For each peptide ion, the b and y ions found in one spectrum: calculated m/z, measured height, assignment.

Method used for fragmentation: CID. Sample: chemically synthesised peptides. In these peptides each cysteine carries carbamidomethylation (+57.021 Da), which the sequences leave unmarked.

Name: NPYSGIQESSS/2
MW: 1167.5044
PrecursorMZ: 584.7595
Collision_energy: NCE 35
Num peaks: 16
193.082 74 y2
212.103 37 b2
280.114 111 y3
375.166 259 b3
409.157 296 y4
462.198 222 b4
519.220 111 b5
537.215 999 y5
632.304 777 b6
707.321 74 y7
760.362 444 b7
794.353 185 y8
889.405 518 b8
957.416 37 y9
976.437 481 b9
1063.469 74 b10

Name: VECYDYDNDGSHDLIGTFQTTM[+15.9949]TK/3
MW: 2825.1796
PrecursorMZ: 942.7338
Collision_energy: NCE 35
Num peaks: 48
389.149 144 b3
395.196 41 y3
436.713 21 y7++
487.237 10 y8++
496.244 72 y4
515.747 21 y9++
552.212 51 b4
572.289 93 y10++
597.291 144 y5
628.831 10 y11++
667.239 103 b5
725.350 175 y6
728.260 72 b12++
754.874 41 y13++
785.773 113 b13++
798.390 21 y14++
826.901 175 y15++
830.303 82 b6
842.315 278 b14++
872.418 227 y7
884.415 134 y16++
898.857 556 b15++
927.368 93 b16++
973.466 134 y8
977.892 31 b17++
998.949 371 y18++
1030.487 865 y9
1051.426 62 b18++
1059.372 31 b8
1080.481 474 y19++
1115.455 93 b19++
1137.995 762 y20++
1143.571 165 y10
1165.979 62 b20++
1174.399 72 b9
1216.503 51 b21++
1219.526 814 y21++
1231.421 21 b10
1256.656 41 y11
1290.021 21 b22++
1299.542 999 y22++
1364.063 10 y23++
1371.682 10 y12
1455.512 31 b12
1570.539 21 b13
1652.795 10 y15
1683.623 31 b14
1796.707 21 b15

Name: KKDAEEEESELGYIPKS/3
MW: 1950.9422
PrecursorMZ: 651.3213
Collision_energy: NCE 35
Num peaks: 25
234.145 10 y2
331.198 220 y3
332.687 30 y6++
444.282 70 y4
480.219 30 b8++
523.735 30 b9++
572.304 20 b5
588.257 170 b10++
607.345 70 y5
626.309 30 y11++
644.799 60 b11++
664.366 230 y6
673.310 80 b12++
701.346 20 b6
755.351 230 y13++
777.451 100 y7
811.383 999 b14++
830.389 50 b7
859.910 60 b15++
906.493 20 y8
912.431 20 y16++
923.957 10 b16++
959.432 20 b8
993.525 30 y9
1175.506 10 b10

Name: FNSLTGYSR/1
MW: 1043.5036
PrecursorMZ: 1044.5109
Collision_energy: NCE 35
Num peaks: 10
349.151 30 b3
425.214 110 y3
482.236 280 y4
563.282 100 b5
583.283 330 y5
620.304 80 b6
696.367 519 y6
783.400 999 y7
870.399 200 b8
897.442 370 y8

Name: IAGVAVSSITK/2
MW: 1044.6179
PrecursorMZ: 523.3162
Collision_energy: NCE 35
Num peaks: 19
185.128 170 b2
242.150 130 b3
248.160 30 y2
341.218 270 b4
361.245 20 y3
412.255 150 b5
431.256 40 y9++
448.277 120 y4
466.774 30 y10++
511.324 130 b6
535.309 240 y5
598.356 40 b7
634.377 340 y6
705.414 999 y7
798.472 20 b9
804.483 50 y8
861.504 579 y9
899.520 20 b10
932.541 90 y10